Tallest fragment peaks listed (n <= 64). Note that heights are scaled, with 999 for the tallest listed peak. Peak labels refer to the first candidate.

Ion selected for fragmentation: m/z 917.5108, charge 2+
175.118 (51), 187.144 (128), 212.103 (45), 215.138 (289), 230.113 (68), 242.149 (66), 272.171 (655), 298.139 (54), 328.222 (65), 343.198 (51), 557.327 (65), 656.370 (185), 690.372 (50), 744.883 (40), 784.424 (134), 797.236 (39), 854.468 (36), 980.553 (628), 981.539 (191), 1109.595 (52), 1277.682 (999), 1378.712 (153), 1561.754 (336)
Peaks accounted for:
  175.118 y1
  187.144 a2
  212.103 int QT-H2O
  215.138 b2
  230.113 int QT
  242.149 int IQ
  298.139 int PAE
  328.222 b3
  343.198 int IQT
  557.327 b5
  656.370 y6
  744.883 y15-H2O++
  784.424 y8
  854.468 b8
  980.553 y10
  1109.595 y11
  1277.682 y13
  1378.712 y14
Best match: TLIQTPAEPVGAPEALAR (confident)
Mods: none
Precursor error: +4.1 ppm
Protein's organism: Amycolatopsis mediterranei

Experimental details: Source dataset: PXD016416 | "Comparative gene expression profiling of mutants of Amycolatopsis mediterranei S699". The sample was taken from Amycolatopsis mediterranei S699. Sample details: material: cells. The proteins had been digested by trypsin. Tandem mass spectra were obtained on Q Exactive.